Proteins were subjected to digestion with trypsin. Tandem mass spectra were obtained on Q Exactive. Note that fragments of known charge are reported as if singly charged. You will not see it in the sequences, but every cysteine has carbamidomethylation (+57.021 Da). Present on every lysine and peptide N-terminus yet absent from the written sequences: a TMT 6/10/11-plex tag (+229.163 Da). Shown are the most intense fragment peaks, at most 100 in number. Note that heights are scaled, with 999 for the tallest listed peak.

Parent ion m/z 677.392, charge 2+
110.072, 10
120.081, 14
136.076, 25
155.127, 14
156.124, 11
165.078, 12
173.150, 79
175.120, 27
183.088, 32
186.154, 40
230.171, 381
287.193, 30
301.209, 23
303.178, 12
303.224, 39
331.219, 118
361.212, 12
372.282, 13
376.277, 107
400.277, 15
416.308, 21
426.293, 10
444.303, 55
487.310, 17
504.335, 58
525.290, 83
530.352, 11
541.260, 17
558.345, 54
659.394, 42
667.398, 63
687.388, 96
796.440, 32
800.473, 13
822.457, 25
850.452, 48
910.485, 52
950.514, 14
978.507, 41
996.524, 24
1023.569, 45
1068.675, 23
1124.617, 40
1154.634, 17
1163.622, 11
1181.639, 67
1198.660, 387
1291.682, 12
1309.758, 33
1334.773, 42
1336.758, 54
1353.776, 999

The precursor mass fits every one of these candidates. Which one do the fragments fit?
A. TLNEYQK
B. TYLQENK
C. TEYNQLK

Candidate A, TLNEYQK. How many b and y ions match? 12 for A, 4 for B and 4 for C.

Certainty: very high, 99%
Fragment ions: 136.076 is imm. Y, 230.171 is whole tag, 303.224 is a1, 331.219 is b1, 376.277 is y1, 416.308 is a2, 426.293 is b2-H2O, 444.303 is b2, 487.310 is y2-NH3, 504.335 is y2, 530.352 is a3, 558.345 is b3, 659.394 is a4, 667.398 is y3, 687.388 is b4, 796.440 is y4, 822.457 is a5, 850.452 is b5, 910.485 is y5, 950.514 is a6, 978.507 is b6, 1023.569 is y6, 1353.776 is parent